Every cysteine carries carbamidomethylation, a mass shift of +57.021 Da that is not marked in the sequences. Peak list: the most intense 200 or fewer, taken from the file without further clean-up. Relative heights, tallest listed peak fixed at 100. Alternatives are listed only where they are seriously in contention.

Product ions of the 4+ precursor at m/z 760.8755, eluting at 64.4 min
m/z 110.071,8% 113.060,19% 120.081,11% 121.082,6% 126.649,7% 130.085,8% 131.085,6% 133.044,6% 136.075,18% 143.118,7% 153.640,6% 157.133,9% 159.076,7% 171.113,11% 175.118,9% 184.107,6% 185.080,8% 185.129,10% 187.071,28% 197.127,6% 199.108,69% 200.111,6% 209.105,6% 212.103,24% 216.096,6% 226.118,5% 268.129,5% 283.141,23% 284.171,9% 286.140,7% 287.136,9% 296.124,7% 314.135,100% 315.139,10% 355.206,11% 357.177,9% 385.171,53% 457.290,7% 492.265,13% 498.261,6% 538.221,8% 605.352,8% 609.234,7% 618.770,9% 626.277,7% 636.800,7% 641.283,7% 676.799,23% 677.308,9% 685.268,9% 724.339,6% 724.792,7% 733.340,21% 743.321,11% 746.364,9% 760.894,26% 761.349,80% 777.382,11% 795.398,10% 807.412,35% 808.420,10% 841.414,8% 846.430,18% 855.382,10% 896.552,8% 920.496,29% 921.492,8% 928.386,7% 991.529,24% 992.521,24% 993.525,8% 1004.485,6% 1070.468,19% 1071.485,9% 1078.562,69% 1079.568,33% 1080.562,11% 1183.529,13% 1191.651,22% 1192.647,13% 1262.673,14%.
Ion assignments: imm. H = 110.071, y1-NH3+ = 130.085, internal AL-CO = 157.133, internal SA = 159.076, a2+ = 171.113, internal PN-CO = 184.107, internal AL = 185.129, internal AD = 187.071, b2+ = 199.108, b2+ 13C = 200.111, internal AH = 209.105, internal PN = 212.103, internal TN = 216.096, internal PNA = 283.141, y2+ = 284.171, a3+ = 286.140, internal TNA = 287.136, b3-H2O+ = 296.124, b3+ = 314.135, b3+ 13C = 315.139, y3+ = 355.206, a4+ = 357.177, b4+ = 385.171, y4+ = 492.265, b5+ = 498.261, y5+ = 605.352, y7+ = 807.412, y7+ 13C = 808.420, y8+ = 920.496, y8+ 13C = 921.492, y9+ = 991.529, y10+ = 1078.562, y10+ 13C = 1079.568, y10+ 13C2 = 1080.562, y11+ = 1191.651, y11+ 13C = 1192.647, y12+ = 1262.673
Candidates, best first:
- (fo)-VADALTNAVAHVDDM(ox)PNALSALSDLHAHK | low
- (fo)-VADALTNAVAHVDDMP(ox)NALSALSDLHAHK | very low
From protein: Hemoglobin subunit alpha (HBA1, P69905) | Species: Homo sapiens | Neutral mass: 3039.473 Da

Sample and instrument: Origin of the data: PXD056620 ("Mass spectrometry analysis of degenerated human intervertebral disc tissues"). The material is from Homo sapiens. Conditions of this sample: material: intervertebral disc; clinical group: degenerative disc disease. Proteins were cut into peptides with trypsin. The fragmentation method was HCD, and the measurements were made on Q Exactive HF.